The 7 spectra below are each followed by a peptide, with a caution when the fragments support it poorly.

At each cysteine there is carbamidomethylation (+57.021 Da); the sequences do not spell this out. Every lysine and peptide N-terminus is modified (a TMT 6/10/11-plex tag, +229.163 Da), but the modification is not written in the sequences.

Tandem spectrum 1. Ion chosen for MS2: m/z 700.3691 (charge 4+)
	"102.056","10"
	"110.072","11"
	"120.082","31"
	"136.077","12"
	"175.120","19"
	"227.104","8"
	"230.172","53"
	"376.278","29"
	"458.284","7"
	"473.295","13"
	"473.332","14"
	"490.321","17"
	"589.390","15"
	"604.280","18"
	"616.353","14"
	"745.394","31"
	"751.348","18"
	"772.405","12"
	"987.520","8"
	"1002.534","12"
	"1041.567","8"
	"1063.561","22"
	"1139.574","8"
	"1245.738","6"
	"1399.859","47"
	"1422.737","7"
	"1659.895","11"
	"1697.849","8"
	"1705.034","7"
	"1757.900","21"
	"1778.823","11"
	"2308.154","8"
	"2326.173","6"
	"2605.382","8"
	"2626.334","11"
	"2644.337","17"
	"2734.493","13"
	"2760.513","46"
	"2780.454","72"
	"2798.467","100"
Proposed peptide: unidentified
Neutral mass: 2797.447 Da

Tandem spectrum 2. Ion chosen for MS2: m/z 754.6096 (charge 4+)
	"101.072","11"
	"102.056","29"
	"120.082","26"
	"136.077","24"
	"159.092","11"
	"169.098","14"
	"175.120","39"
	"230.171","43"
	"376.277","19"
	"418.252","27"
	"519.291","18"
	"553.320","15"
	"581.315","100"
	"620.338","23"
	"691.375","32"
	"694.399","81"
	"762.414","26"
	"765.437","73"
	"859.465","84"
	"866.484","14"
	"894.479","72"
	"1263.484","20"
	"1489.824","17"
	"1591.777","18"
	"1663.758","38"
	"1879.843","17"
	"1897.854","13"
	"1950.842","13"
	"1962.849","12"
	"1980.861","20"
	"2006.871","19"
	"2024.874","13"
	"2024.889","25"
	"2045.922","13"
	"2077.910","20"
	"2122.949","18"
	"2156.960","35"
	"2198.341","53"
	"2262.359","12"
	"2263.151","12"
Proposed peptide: STYIAEPPFFQDFSMQPAATSASVR and a potassium ion in place of a proton (+37.956 Da), position not fixed by the fragments, probability 0.90
Protein: Aconitate hydratase (acnA, Q0K8F1) | Organism: Cupriavidus necator | Neutral mass: 3014.409 Da
Fragment annotation: 581.315 is b3; 859.465 is y9; 694.399 is b4; 765.437 is b5; 894.479 is b6; 230.171 is tag ion; 175.120 is y1; 1663.758 is b12; 2156.960 is b16; 691.375 is y7; 102.056 is Imm-E; 418.252 is b2; 762.414 is y8; 120.082 is Imm-F; 2024.889 is y18; 136.077 is Imm-Y; 620.338 is y6; 519.291 is y5; 1879.843 is b14-H2O; 553.320 is a3; 866.484 is a6; 169.098 is internal PA; 1897.854 is b14; 101.072 is Imm-Q

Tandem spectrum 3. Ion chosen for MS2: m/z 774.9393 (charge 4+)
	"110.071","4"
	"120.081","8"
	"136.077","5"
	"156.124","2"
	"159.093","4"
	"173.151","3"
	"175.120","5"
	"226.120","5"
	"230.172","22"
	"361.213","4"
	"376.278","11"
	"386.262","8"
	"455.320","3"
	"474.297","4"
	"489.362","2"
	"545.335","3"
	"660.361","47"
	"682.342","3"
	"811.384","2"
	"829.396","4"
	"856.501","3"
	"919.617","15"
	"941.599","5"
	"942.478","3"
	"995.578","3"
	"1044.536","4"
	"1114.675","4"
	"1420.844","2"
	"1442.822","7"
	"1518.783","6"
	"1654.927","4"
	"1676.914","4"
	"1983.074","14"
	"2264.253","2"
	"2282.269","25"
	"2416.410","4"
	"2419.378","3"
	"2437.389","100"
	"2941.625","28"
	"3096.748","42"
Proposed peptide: MLADPKPASLGDIWSDWKK with a sodium ion in place of a proton (+21.982 Da) (unlocalised), probability 0.40
Neutral mass: 3095.728 Da
Fragment annotation: 2437.389 is y15; 660.361 is b4; 3096.748 is parent; 230.172 is tag ion; 919.617 is y3; 1983.074 is y13; 376.278 is y1; 361.213 is b1; 474.297 is b2; 1114.675 is b6; 1676.914 is b12; 159.093 is Imm-W; 2419.378 is y15-H2O; 455.320 is internal PK; 545.335 is b3; 1420.844 is y7

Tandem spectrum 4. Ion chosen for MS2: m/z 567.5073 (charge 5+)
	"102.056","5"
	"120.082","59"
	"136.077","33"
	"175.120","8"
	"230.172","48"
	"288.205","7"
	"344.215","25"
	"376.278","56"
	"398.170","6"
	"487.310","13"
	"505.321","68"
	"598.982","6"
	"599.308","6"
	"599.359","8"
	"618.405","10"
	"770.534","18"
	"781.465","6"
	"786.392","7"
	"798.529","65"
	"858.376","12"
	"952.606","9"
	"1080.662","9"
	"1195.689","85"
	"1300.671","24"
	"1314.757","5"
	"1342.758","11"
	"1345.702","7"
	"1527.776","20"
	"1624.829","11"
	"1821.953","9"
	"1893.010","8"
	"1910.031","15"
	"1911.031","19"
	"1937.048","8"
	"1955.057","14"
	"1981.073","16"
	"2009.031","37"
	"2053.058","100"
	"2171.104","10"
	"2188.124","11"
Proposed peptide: unknown
Neutral mass: 2832.500 Da

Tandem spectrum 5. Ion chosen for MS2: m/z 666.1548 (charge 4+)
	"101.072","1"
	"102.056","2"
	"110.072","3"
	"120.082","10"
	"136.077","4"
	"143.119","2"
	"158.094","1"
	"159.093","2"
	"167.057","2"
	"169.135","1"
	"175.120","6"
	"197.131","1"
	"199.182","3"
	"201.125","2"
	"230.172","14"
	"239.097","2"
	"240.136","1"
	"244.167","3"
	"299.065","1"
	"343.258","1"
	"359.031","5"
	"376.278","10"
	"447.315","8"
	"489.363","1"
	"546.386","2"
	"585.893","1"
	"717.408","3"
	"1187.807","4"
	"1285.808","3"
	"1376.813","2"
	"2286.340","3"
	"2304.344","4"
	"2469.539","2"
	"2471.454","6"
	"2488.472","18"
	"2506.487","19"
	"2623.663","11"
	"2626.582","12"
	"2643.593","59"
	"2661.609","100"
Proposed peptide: KISNIRDLLPVLEQVAK and a calcium ion in place of two protons (+37.947 Da), position not fixed by the fragments, probability 0.40
Neutral mass: 2660.590 Da
Fragment annotation: 2661.609 is parent; 230.172 is tag ion; 376.278 is y1; 447.315 is y2; 2286.340 is b16; 1285.808 is b7; 1376.813 is y10; 546.386 is y3; 101.072 is Imm-Q; 585.893 is b6^2

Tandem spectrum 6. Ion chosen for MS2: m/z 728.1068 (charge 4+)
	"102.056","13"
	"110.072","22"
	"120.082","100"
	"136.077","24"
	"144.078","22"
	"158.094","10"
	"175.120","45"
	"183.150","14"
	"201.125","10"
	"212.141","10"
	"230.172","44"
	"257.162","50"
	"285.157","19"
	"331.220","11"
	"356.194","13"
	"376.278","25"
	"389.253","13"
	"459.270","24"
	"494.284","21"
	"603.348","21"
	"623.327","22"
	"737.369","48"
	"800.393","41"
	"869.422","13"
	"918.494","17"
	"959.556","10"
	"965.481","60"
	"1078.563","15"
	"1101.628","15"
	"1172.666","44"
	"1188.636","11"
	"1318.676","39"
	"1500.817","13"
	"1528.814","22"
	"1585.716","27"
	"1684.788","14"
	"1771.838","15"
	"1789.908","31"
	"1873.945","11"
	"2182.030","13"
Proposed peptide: TYENLDLFVFYDQPLPEDVQGR plus a sodium ion in place of a proton (+21.982 Da), site not determined, probability 0.90
Protein: Flavohemoprotein (hmp, P39662) | Organism: Cupriavidus necator | Neutral mass: 2908.398 Da
Fragment annotation: 120.082 is Imm-F; 965.481 is b6; 737.369 is b4; 175.120 is y1; 230.172 is tag ion; 800.393 is y7; 1585.716 is y13; 459.270 is y4; 136.077 is Imm-Y; 623.327 is b3; 494.284 is b2; 285.157 is internal VQG; 1771.838 is b12; 1078.563 is b7; 1684.788 is y14; 102.056 is Imm-E; 331.220 is b1; 158.094 is y1-NH3

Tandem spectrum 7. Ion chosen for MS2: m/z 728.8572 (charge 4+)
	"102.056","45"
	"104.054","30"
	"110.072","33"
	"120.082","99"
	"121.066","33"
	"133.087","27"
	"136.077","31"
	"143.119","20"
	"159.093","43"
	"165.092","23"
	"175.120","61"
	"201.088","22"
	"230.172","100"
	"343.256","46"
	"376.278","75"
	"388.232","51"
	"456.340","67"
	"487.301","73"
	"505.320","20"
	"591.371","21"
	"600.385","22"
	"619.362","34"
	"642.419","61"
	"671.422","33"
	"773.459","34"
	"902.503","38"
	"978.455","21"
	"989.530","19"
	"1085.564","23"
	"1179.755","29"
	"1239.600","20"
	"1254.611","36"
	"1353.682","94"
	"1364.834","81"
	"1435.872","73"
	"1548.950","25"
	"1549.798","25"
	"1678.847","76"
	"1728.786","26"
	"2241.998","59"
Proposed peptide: LIWMESPGSVTMEVPDSDAIVAAAR and a calcium ion in place of two protons (+37.947 Da), position not fixed by the fragments, probability 0.90
Protein: Cystathionine beta-lyase (metC, Q0KBN9) | Organism: Cupriavidus necator | Neutral mass: 2911.400 Da
Fragment annotation: 230.172 is tag ion; 487.301 is y5; 456.340 is b2; 642.419 is b3; 175.120 is y1; 2241.998 is b18; 388.232 is y4; 343.256 is b1; 102.056 is Imm-E; 159.093 is Imm-W; 902.503 is b5; 773.459 is b4; 671.422 is y7; 104.054 is Imm-M; 1728.786 is b13; 1085.564 is y11; 600.385 is y6; 989.530 is b6

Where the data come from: Sampled organism(s): Cupriavidus necator H16. Enzyme: trypsin. Acquired on Q Exactive. These are deconvoluted peaks, so an ion of higher charge, the precursor included, can appear at its 1+ m/z.